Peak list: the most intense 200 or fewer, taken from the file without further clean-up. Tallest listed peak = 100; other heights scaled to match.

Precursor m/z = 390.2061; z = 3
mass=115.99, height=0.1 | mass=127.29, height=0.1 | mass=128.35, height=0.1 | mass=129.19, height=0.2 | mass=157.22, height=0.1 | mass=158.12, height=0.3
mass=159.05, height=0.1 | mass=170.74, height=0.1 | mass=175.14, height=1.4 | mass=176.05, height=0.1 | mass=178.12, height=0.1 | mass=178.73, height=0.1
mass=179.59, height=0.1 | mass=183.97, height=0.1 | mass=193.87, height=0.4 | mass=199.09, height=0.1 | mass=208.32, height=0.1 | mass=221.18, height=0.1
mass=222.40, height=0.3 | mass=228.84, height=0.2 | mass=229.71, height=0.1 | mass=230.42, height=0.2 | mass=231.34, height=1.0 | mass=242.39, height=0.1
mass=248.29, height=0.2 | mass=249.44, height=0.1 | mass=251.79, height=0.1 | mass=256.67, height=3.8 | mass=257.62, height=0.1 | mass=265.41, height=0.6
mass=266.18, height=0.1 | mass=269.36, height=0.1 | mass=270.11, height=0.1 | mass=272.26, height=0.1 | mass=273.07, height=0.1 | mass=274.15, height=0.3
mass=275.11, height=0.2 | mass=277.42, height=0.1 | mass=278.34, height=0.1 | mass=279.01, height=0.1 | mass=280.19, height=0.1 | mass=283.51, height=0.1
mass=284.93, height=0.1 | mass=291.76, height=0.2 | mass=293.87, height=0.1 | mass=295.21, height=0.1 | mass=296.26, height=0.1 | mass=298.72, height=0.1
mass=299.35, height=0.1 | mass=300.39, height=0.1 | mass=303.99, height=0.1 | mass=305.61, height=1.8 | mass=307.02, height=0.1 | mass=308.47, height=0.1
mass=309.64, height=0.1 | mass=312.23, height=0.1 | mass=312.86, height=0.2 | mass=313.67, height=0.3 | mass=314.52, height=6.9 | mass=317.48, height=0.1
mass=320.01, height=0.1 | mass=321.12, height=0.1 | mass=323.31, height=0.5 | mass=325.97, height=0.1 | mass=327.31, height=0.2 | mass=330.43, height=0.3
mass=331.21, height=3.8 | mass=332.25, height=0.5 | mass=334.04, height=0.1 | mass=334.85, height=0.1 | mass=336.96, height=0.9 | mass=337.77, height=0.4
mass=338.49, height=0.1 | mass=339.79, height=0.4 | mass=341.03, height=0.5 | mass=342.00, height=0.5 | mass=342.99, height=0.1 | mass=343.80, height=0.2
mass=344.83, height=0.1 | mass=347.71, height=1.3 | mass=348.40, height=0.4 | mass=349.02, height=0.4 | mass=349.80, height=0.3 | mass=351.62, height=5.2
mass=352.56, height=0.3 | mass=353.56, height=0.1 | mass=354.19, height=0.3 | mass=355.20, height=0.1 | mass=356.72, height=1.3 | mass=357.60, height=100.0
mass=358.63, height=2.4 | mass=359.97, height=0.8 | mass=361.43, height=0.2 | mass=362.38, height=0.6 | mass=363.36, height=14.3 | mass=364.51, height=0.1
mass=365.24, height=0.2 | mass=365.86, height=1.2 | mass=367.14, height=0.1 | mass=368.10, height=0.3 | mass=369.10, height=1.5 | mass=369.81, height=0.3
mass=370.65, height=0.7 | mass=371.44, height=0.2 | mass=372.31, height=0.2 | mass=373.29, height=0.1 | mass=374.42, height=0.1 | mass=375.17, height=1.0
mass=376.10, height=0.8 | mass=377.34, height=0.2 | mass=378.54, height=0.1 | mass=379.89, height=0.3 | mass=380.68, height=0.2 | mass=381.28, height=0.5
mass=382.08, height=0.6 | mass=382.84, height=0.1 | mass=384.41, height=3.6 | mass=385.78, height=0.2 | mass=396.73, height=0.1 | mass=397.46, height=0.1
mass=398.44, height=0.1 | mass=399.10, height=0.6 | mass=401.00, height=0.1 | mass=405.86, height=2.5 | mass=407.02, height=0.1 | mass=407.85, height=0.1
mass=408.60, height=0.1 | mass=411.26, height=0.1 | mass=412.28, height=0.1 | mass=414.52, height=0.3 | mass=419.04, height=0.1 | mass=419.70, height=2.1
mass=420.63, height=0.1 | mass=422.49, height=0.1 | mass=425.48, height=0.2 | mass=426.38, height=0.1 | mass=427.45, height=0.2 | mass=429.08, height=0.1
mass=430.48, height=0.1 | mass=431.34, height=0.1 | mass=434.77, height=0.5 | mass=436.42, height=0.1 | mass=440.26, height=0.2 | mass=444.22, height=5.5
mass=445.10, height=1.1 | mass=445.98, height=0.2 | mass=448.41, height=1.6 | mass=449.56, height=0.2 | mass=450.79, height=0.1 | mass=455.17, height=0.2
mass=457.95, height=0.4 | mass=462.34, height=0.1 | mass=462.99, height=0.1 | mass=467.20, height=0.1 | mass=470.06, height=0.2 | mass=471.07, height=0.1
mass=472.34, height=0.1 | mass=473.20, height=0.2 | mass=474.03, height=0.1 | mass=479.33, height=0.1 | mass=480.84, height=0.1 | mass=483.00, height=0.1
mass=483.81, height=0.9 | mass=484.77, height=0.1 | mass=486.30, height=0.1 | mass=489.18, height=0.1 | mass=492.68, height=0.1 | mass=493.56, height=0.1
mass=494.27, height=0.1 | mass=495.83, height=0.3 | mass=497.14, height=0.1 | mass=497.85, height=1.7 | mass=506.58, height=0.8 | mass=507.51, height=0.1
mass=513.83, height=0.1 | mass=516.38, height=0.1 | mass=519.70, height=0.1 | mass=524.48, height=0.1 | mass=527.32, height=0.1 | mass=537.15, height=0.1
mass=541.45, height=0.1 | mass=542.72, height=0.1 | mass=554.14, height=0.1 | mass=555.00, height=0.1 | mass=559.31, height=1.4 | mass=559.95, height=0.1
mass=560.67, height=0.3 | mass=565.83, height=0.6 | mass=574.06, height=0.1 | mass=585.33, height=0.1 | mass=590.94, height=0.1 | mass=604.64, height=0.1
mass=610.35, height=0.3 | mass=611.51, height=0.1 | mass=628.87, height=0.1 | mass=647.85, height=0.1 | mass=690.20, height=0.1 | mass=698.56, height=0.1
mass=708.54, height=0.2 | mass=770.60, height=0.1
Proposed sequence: [+229.1629]-RGS[+79.9663]DIGVR (very likely) or [+229.1629]-S[+79.9663]NVDLRR (long shot)
More than one sequence is compatible with the scan.
Mods: a TMT 6/10/11-plex tag on the N-terminus and phosphorylation on S3; Formula: C42[13C]4H83N15[15N]O17P; Error: +0.0 ppm; Explained intensity: 67%; Bonds covered: 2 of 7
Matched peaks for the first candidate: y3 +GVR (331.21), y4 +I (444.22), b4 2+ (363.36), b5 2+ +I (419.70), b3-H3PO4 2+ (256.67), parent-H3PO4 3+ (357.60), parent-H2O 3+ (384.41), y4 isotope (445.10)

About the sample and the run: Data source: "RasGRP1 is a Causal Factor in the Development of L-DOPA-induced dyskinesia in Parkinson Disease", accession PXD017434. Species sampled: Mus musculus. Recorded for this sample: material: striatum; treatment: L-DOPA; extract: phosphopeptide enrichment (Fe-NTA). Cleavage enzyme: trypsin. Recorded with CID fragmentation (instrument: Orbitrap Fusion). Expect fragment mass errors of up to 0.5 m/z.